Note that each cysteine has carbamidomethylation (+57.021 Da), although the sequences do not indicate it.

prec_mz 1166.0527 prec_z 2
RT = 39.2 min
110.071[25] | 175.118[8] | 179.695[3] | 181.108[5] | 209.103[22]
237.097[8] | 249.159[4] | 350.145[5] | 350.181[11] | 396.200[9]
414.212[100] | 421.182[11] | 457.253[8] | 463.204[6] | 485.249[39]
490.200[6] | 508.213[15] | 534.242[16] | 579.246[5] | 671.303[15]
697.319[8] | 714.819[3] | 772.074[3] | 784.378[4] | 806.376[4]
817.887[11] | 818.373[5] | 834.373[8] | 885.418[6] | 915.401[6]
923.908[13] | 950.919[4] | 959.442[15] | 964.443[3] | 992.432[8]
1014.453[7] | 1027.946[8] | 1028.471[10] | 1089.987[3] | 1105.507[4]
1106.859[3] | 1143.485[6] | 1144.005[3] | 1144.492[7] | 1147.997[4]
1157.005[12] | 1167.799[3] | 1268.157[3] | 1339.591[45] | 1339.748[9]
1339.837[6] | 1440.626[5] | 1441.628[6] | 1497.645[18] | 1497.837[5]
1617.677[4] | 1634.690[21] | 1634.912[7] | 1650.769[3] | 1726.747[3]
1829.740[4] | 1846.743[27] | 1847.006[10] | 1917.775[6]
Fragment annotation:
175.118 → y(1) +R
463.204 → y(3) +CQ
534.242 → y(4) +A
671.303 → y(5) +H
784.378 → y(6) +L
817.887 → y(14)²⁺
959.442 → y(17)²⁺ +APD
414.212 → b(3) +YLH
485.249 → b(4) +A
697.319 → b(6) +PD
915.401 → y(16)-NH3²⁺
950.919 → y(17)-NH3²⁺
396.200 → b(3)-H2O
714.819 → b(13)-H2O²⁺
249.159 → a(2)
457.253 → a(4)
181.108 → HA-CO internal
209.103 → HA internal
350.145 → PDH internal
421.182 → HAPD internal
508.213 → PDHGT internal
110.071 → imm. H
Sequence: YLHAPDHGTPVEETLHACQR, probability 0.90
Calculated monoisotopic mass: 2330.0862 Da
Precursor error: +2.0 ppm
Matched intensity: 51%
Protein: Aflatoxin B1 aldehyde reductase member 2 (AKR7A2, O43488)
Protein positions: 139-158
Taxon: Homo sapiens

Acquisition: Sample: Homo sapiens. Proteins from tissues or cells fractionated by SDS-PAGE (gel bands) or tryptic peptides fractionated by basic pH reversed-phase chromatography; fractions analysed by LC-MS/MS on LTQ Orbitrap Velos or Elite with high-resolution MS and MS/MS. MS2 fragmentation method: HCD.